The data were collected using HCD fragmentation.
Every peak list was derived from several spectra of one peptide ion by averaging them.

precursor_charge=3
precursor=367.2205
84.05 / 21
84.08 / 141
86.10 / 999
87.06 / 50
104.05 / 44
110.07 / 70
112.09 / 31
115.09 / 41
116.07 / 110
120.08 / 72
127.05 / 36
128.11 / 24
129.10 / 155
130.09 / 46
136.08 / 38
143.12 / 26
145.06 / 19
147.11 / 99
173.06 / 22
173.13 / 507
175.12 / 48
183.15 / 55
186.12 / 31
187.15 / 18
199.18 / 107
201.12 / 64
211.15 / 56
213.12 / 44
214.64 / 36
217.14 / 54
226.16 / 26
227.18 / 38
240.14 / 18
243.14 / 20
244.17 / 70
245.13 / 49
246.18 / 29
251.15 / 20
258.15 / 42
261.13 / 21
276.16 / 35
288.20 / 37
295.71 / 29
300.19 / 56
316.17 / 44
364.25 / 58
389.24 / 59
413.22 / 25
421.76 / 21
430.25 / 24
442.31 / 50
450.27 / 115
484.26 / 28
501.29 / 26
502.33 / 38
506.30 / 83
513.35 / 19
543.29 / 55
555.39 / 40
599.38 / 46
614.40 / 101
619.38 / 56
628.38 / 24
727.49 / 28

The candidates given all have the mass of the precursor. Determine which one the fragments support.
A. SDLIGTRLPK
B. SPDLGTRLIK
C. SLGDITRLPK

Candidate C.

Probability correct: 99%
Annotation: imm(L/I) (86.10), a2 (173.13), y1-H2O (129.10), imm(K-NH3) (84.08), y8++ (450.27), y5 (614.40), y1 (147.11), y2 (244.17), b2 (201.12), y6++ (364.25), int(LP) (211.15), int(LP-CO) (183.15), y1-NH3 (130.09), b3 (258.15), imm(R-NH3) (112.09), y6 (727.49), y2-H2O (226.16), int(GD) (173.06), y7++ (421.76), int(GD-CO) (145.06), y4 (513.35), b3-H2O (240.14)